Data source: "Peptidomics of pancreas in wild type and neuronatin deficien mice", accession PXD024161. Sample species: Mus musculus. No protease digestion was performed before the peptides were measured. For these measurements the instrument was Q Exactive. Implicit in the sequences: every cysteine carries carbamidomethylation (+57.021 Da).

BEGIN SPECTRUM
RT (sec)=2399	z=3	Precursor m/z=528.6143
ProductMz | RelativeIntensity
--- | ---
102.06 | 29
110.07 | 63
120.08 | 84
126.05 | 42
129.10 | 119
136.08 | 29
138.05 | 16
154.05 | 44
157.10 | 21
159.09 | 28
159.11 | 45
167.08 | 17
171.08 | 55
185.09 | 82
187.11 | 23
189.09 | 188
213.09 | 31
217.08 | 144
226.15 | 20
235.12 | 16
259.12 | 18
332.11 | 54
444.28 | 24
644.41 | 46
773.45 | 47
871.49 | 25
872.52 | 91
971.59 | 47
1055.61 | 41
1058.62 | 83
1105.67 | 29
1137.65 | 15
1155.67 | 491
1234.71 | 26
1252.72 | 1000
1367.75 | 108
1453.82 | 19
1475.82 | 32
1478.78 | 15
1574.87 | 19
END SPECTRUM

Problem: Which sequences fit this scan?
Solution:
1) SEDPPSVVEVRKLE	99%

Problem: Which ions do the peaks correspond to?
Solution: 102.06 (immonium E) | 157.10 (internal PS-CO) | 159.11 (internal SV-CO) | 167.08 (internal PS-H2O) | 185.09 (internal PS) | 187.11 (internal SV) | 189.09 (a_2) | 213.09 (internal DP) | 217.08 (b_2) | 332.11 (b_3) | 644.41 (y_5) | 773.45 (y_6) | 872.52 (y_7) | 971.59 (y_8) | 1058.62 (y_9) | 1137.65 (y_10-H2O) | 1155.67 (y_10) | 1234.71 (y_11-H2O) | 1252.72 (y_11) | 1367.75 (y_12) | 1478.78 (y_13-H2O)

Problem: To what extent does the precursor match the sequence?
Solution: The m/z calculates to 528.6140, so the error is +0.5 ppm.